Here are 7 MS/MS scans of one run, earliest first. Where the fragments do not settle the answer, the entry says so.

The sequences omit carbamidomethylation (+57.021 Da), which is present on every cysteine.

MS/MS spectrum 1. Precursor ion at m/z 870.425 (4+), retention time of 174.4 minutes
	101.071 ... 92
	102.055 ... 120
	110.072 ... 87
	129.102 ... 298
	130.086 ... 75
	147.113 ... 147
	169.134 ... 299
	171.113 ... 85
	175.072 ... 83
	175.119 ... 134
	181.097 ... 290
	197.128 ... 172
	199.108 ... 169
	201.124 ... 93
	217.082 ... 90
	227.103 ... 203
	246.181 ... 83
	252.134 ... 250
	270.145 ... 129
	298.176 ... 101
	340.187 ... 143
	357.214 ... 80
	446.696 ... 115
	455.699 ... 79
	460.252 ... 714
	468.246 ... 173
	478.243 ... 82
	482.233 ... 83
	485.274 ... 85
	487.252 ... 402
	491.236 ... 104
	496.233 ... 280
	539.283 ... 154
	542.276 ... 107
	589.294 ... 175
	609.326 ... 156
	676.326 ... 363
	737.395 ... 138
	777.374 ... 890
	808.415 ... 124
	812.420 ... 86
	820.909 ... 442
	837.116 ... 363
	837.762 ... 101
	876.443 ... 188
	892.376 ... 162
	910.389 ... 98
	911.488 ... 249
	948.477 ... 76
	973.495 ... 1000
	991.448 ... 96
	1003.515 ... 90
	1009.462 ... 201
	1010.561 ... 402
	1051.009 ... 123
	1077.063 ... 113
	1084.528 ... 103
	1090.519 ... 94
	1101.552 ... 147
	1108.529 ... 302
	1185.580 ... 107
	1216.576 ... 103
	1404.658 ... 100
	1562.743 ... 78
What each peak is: 101.071 Imm-Q, 102.055 Imm-E, 169.134 internal-VP-CO, 171.113 internal-PT-CO, 175.072 b2, 175.119 y1, 181.097 internal-PT-H2O, 197.128 internal-VP, 199.108 internal-PT, 201.124 internal-TV, 217.082 internal-TD, 227.103 internal-PE, 252.134 internal-PTA-H2O, 270.145 internal-PTA, 298.176 internal-VPT, 340.187 internal-PEL, 446.696 b8-H2O 2+, 455.699 b8 2+, 460.252 y4, 468.246 internal-PELQ, 478.243 y9-H2O 2+, 485.274 b5-H3PO4, 487.252 y9 2+, 496.233 b9-H2O 2+, 539.283 internal-PELQA, 542.276 y10-H2O 2+, 589.294 y5, 609.326 internal-PTAPEL, 676.326 y6, 777.374 y7, 812.420 b8-H3PO4, 876.443 y8, 892.376 b8-H2O, 910.389 b8, 911.488 b9-H3PO4, 973.495 y9, 991.448 b9-H2O, 1009.462 b9, 1010.561 b10-H3PO4, 1051.009 y20 2+, 1084.528 y10-NH3, 1090.519 b10-H2O, 1101.552 y10, 1108.529 b10, 1185.580 y23 2+, 1216.576 y11, 1404.658 y13, 1562.743 y15
Best candidate: SSVKT(ph)PETVVPTAPELQASASTDQPVTSEPTSR isolated at M+1, fairly high
Organism: Homo sapiens

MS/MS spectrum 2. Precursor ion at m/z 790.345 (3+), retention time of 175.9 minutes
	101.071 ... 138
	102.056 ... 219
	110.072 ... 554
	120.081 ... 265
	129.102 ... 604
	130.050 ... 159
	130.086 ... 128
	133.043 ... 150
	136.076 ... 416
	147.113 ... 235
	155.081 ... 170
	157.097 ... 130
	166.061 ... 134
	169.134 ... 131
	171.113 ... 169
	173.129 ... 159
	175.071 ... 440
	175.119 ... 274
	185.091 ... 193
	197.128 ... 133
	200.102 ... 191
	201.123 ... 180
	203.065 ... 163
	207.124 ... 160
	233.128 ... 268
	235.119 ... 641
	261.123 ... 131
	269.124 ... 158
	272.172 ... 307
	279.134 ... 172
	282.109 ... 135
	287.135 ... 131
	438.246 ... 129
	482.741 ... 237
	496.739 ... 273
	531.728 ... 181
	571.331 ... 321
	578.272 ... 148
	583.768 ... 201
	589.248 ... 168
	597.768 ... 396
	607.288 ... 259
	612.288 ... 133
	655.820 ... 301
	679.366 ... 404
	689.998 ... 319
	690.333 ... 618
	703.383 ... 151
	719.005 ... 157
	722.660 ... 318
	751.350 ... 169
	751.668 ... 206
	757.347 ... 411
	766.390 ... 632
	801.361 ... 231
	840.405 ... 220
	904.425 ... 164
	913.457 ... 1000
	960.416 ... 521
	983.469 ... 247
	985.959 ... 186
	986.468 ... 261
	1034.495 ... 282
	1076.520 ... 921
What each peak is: 101.071 Imm-Q, 110.072 Imm-H, 120.081 Imm-F, 136.076 Imm-Y, 157.097 internal-SP-CO, 175.071 a2, 185.091 internal-SP, 203.065 b2, 207.124 internal-PH-CO, 235.119 internal-PH, 261.123 y2-H2O, 279.134 y2, 282.109 b3-H2O, 597.768 b11-H3PO4 2+, 607.288 y9 2+, 655.820 y10 2+, 690.333 y11-H3PO4 2+, 722.660 y17 3+, 751.668 y18 3+, 757.347 p-H3PO4 3+, 766.390 y6, 840.405 y14-H3PO4 2+, 913.457 y7, 960.416 b9-H3PO4, 1034.495 y17-H3PO4 2+, 1076.520 y8
Best candidate: DSPYQSRGS(ph)PHYFSPFRPY isolated at M+1, medium; or DSPYQS(ph)RGSPHYFSPFRPY isolated at M+1, very low
Localization is not certain.
Organism: Homo sapiens

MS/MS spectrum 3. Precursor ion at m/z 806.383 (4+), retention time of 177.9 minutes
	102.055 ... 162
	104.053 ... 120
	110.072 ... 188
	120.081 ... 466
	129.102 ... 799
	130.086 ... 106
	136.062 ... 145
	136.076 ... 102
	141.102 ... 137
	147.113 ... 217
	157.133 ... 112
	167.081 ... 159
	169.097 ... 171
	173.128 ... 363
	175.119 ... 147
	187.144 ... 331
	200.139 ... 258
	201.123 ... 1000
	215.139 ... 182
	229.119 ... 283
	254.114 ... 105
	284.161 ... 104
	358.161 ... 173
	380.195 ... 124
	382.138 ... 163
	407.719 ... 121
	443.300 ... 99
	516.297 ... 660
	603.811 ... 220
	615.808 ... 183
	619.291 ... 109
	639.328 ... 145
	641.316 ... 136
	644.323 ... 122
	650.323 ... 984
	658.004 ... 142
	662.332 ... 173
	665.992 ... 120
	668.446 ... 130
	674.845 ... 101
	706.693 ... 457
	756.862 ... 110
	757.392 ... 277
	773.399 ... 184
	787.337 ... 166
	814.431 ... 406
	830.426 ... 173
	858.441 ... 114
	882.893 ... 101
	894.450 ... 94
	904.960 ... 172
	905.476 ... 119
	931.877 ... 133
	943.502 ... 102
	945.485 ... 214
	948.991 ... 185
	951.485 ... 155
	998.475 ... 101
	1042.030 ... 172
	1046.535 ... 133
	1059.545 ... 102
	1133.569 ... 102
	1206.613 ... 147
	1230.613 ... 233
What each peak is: 102.055 Imm-E, 104.053 Imm-M, 120.081 Imm-F, 129.102 y1-H2O, 130.086 y1-NH3, 147.113 y1, 200.139 b2, 380.195 b7 2+, 443.300 y4, 644.323 b6-H2O, 662.332 b6, 668.446 y6, 830.426 b8, 943.502 b9
Best candidate: AKSPMFPALGEAS(ph)SDDDLFQS(ph)AKPKPAKK isolated at M+1, low; or AKSPMFPALGEAS(ph)S(ph)DDDLFQSAKPKPAKK isolated at M+1, very low; or AKSPMFPALGEASS(ph)DDDLFQS(ph)AKPKPAKK isolated at M+1, very low
Localization is not certain.

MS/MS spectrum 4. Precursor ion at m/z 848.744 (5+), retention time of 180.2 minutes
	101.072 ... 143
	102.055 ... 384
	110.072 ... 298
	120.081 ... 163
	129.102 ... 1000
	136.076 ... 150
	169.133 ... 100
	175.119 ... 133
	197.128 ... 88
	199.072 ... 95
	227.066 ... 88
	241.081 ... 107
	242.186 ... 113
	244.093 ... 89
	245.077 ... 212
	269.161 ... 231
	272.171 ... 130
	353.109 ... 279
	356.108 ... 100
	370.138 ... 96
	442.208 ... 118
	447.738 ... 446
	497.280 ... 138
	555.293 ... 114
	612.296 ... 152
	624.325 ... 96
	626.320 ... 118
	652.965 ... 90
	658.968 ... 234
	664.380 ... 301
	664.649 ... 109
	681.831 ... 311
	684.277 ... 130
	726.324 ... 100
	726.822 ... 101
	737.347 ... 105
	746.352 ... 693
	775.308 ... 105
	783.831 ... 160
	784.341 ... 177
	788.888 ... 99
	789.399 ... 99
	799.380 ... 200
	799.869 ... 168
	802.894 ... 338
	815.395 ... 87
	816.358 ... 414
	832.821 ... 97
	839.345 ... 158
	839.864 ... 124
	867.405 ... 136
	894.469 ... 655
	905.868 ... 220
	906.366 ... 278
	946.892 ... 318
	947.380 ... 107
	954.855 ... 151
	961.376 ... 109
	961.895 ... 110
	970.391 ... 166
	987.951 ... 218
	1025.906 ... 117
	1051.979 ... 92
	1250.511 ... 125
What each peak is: 101.072 Imm-Q, 102.055 Imm-E, 110.072 Imm-H, 169.133 internal-PV-CO, 197.128 internal-PV, 227.066 internal-ED-H2O, 242.186 b2, 244.093 internal-DQ, 245.077 internal-ED, 269.161 y2, 447.738 y8 2+, 612.296 y5, 664.380 b6, 681.831 b12 2+, 726.324 y13-H3PO4 2+, 726.822 y13-H3PO4 2+ isotope, 737.347 b13-H2O 2+, 746.352 b13 2+, 775.308 y13 2+, 783.831 y14-H3PO4 2+, 802.894 b14 2+, 832.821 y14 2+, 894.469 y8, 905.868 y16-H3PO4 2+, 906.366 y16-H3PO4 2+ isotope, 954.855 y16 2+, 970.391 y17-H3PO4 2+, 987.951 b18-H3PO4 2+, 1051.979 b19-H3PO4 2+
Best candidate: LKDLGHPVEEEDELES(ph)GDQEDEDDES(ph)EDPGKDLDHI isolated at M+2, fairly high
Organism: Homo sapiens

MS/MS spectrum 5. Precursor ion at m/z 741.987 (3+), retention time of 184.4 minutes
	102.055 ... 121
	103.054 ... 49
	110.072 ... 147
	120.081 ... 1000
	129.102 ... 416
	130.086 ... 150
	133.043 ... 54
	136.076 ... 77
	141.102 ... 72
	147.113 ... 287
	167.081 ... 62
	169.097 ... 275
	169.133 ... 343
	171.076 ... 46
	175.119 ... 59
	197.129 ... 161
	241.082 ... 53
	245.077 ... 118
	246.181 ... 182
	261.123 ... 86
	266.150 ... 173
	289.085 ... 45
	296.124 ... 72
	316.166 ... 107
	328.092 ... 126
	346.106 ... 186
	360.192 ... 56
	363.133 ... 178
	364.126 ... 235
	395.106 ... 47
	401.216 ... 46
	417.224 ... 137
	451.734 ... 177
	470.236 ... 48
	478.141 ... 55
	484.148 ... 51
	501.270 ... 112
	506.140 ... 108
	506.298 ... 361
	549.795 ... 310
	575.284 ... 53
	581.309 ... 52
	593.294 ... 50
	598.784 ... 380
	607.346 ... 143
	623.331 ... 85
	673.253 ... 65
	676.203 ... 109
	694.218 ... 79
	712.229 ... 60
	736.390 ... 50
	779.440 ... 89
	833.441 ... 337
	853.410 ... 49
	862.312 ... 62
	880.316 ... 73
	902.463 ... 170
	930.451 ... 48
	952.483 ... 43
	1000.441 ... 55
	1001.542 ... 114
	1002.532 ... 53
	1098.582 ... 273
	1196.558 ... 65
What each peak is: 102.055 a1, 120.081 Imm-F, 129.102 y1-H2O, 130.086 y1-NH3, 133.043 Imm-C(cam), 136.076 Imm-Y, 141.102 internal-PA-CO, 147.113 y1, 169.097 internal-PA, 169.133 internal-PV-CO, 197.129 internal-PV, 246.181 y2, 261.123 internal-PY, 316.166 internal-PAF, 346.106 b3-H2O, 360.192 internal-PYV, 364.126 internal-PVS(ph), 395.106 internal-SM(ox)C, 417.224 y7 2+, 451.734 y8-H3PO4 2+, 501.270 y9-H3PO4 2+, 506.140 b4-H2O, 506.298 y4, 549.795 y10-H3PO4 2+, 598.784 y10 2+, 607.346 y5, 623.331 y11-H3PO4 2+, 694.218 b6-H2O, 712.229 b6, 736.390 y6, 833.441 y7, 862.312 b8-H2O, 880.316 b8, 902.463 y8-H3PO4, 1000.441 y8, 1098.582 y10-H3PO4, 1196.558 y10
Best candidate: ESM(ox)CSTPAFPVS(ph)PETPYVK isolated at M+1, high
Organism: Homo sapiens

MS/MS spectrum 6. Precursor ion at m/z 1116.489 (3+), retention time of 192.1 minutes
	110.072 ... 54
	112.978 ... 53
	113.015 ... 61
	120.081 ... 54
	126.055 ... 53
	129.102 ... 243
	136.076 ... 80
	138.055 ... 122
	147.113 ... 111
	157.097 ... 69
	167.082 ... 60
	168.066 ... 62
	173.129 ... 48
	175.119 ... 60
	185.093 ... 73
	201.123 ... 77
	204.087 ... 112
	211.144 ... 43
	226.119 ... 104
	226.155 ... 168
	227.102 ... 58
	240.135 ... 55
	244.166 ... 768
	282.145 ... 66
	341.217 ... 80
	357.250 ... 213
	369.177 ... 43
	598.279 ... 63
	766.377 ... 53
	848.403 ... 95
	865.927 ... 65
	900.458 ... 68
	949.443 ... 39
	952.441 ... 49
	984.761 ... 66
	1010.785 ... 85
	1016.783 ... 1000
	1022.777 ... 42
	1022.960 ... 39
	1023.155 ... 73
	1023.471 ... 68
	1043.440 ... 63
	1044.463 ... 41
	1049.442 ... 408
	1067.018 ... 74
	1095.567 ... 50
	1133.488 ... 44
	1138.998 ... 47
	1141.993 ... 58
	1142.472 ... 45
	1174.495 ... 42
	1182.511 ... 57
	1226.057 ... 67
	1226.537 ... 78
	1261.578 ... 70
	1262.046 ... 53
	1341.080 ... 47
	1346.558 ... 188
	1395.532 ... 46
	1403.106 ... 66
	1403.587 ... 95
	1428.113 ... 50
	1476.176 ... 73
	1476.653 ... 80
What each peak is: 120.081 Imm-F, 129.102 y1-H2O, 136.076 Imm-Y, 147.113 y1, 173.129 a2, 201.123 b2, 226.155 y2-H2O, 244.166 y2, 282.145 internal-SPP, 357.250 y3, 369.177 internal-SPPS, 766.377 y6, 952.441 y8, 1226.537 y22-H3PO4 2+, 1262.046 y23-H3PO4 2+, 1341.080 y25-H3PO4 2+, 1346.558 y24 2+, 1428.113 y27-H3PO4 2+, 1476.653 y28-H3PO4 2+
Best candidate: LSPPSSSAAS(ph)SYSFSDLN(deam)STRGDADMYDLPK, very low; or LSPPSSSAASSYS(ph)FSDLNSTRGDADMYDLPK isolated at M+1, very low; or LSPPSSSAASS(ph)YSFSDLNSTRGDADMYDLPK isolated at M+1, very low; or LSPPSSSAASSYSFS(ph)DLNSTRGDADMYDLPK isolated at M+1, very low

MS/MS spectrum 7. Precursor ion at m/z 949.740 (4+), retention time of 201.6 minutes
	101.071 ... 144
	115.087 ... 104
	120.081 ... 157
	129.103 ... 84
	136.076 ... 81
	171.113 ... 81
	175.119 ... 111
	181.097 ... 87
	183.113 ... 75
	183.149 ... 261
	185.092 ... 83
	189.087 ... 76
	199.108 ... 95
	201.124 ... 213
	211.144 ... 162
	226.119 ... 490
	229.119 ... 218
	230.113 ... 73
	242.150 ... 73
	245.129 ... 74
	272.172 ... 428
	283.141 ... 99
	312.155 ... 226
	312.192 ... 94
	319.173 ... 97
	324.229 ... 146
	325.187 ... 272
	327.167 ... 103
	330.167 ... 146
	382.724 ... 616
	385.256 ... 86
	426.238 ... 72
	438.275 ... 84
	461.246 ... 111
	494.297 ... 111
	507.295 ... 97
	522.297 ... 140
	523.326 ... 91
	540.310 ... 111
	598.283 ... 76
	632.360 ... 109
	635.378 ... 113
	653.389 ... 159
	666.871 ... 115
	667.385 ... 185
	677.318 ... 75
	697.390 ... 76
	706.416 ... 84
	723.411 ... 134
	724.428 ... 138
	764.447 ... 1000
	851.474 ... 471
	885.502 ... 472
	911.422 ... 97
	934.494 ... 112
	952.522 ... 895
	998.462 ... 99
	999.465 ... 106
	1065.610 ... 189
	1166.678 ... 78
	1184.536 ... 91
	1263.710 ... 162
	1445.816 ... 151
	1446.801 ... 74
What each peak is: 101.071 Imm-Q, 171.113 internal-TP-CO, 175.119 y1, 181.097 internal-TP-H2O, 183.149 internal-PI-CO, 185.092 internal-SP, 189.087 internal-TS, 199.108 internal-TP, 201.124 a2, 211.144 internal-PI, 226.119 internal-PQ, 229.119 b2, 230.113 internal-QT, 272.172 y2, 283.141 internal-GPQ, 312.155 b3-H2O, 312.192 internal-TPI, 324.229 internal-PIL, 325.187 internal-PQV, 327.167 internal-PQT, 330.167 b3, 382.724 y7 2+, 385.256 y3, 426.238 y8 2+, 438.275 internal-PQVL, 522.297 b5-H2O, 523.326 internal-PILAQ, 540.310 b5, 632.360 y12 2+, 635.378 b6-H2O, 653.389 b6, 666.871 y13-H3PO4 2+, 667.385 y6, 706.416 b7-H2O, 723.411 y14-H3PO4 2+, 724.428 b7, 764.447 y7, 851.474 y8, 885.502 y17-H3PO4 2+, 934.494 y17 2+, 952.522 y9, 1065.610 y10, 1263.710 y12, 1445.816 y14-H3PO4
Best candidate: EVTPILAQTQSSGPQTSTTPQVLS(ph)PTITSPPNALPR isolated at M+1, fairly high
Organism: Homo sapiens

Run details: Source species: Homo sapiens. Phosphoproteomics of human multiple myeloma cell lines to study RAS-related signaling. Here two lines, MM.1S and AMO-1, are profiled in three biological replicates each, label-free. Sample conditions: health: multiple myeloma; strain: MM.1S; extract: phosphopeptide enrichment (Fe3+-IMAC). Peptides were generated by digestion with trypsin. MS instrument: Q Exactive Plus | fragmentation: HCD.